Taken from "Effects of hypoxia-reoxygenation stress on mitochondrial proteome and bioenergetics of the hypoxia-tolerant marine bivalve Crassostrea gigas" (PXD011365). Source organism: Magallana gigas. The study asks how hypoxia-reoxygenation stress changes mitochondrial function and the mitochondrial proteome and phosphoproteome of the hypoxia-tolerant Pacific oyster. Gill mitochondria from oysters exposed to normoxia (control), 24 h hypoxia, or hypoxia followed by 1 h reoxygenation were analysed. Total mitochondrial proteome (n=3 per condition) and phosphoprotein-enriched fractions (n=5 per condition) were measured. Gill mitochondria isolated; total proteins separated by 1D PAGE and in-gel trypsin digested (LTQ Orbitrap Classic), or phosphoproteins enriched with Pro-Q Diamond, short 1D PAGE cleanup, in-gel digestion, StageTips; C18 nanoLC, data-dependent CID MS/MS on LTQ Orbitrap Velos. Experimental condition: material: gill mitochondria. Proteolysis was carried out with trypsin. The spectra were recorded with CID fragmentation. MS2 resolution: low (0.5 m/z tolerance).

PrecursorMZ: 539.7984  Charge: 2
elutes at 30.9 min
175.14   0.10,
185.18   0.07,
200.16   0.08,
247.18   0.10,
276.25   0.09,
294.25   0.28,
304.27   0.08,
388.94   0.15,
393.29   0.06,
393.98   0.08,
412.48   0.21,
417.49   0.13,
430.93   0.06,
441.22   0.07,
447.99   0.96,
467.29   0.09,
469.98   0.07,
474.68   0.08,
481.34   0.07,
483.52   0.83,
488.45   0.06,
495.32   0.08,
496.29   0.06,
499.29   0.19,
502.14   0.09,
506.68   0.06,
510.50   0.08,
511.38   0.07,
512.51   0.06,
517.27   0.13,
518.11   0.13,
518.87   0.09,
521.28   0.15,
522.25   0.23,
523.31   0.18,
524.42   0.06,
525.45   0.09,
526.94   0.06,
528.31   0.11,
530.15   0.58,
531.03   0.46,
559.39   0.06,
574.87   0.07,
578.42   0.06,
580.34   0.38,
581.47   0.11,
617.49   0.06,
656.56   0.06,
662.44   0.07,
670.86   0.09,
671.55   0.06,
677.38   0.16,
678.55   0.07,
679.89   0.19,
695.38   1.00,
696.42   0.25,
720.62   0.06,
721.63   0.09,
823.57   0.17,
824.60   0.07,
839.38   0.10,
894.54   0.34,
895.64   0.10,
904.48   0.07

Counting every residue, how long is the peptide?
It contains 9 residues.

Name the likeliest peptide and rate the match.
IAAKDYIER - confident

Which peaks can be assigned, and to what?
175.14  y1
185.18  b2
304.27  y2
412.48  y6++
447.99  y7++
481.34  b5-H2O
483.52  y8++
499.29  b5
580.34  y4
581.47  y4 iso1
662.44  b6
677.38  y5-H2O
678.55  y5-H2O iso1
695.38  y5
696.42  y5 iso1
823.57  y6
824.60  y6 iso1
894.54  y7
895.64  y7 iso1
904.48  b8

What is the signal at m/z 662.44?
mz=662.44; ion=b6; description=the first 6 residues (IAAKDY), charge 1+

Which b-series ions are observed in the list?
b2, b5, b6 and b8.

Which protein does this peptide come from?
UDP-glucose:glycoprotein glucosyltransferase 1 (A0A8W8IXA6), residues 607 to 615; number of other genes with the same peptide: 1.

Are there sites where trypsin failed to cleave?
1 left uncut: after K4.